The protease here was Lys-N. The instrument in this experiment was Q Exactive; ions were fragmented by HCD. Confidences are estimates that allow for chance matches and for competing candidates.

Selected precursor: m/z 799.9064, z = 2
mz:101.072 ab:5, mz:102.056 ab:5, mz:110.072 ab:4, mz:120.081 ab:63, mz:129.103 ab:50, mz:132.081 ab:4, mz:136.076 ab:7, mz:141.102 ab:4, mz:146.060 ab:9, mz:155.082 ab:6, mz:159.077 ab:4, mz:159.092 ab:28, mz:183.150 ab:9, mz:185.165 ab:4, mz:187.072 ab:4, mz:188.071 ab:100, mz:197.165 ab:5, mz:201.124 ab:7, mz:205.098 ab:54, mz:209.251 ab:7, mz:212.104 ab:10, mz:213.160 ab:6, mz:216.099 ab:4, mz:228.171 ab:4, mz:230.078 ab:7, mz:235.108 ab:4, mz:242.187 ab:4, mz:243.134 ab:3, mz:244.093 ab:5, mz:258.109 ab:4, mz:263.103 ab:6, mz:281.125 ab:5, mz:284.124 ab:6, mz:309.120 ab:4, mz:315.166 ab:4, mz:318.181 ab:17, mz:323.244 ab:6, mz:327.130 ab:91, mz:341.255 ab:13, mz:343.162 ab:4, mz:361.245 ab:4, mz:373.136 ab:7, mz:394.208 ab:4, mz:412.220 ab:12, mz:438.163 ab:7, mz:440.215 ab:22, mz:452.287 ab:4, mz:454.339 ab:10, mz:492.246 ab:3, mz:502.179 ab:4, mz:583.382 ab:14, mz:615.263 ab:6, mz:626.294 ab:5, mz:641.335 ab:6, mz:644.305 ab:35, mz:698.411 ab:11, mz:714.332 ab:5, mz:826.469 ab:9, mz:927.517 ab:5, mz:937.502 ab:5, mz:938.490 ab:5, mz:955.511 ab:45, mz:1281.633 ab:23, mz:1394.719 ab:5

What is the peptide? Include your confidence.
{"KLVLEDQEPGGDLW": "confident"}

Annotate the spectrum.
  101.072 imm Q
  102.056 imm E
  159.092 imm W
  205.098 y1
  212.104 int(PGG)
  230.078 int(GGD)
  242.187 b2
  284.124 int(EPG)
  318.181 y2
  323.244 b3-H2O
  327.130 int(PGGD)
  341.255 b3
  343.162 int(GGDL)
  373.136 int(EDQ)
  440.215 int(PGGDL)
  454.339 b4
  502.179 int(EDQE)
  583.382 b5
  626.294 y6-H2O
  644.305 y6
  698.411 b6
  826.469 b7
  927.517 a8
  937.502 b8-H2O
  938.490 b8-NH3
  955.511 b8
  1281.633 b12
  1394.719 b13

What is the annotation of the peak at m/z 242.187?
mz=242.187; ion=b2; description=the first 2 residues (KL), charge 1+

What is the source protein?
Fibrinogen C-terminal domain-containing protein (BOX15_Mlig005727g1, A0A267EW76), residues 266 to 279; it is shared, with other genes numbering 3.

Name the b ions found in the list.
b2, b3, b4, b5, b6, b7, b8, b12 and b13.

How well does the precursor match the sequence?
From the calculated m/z, 799.9067, an error of -0.3 ppm follows.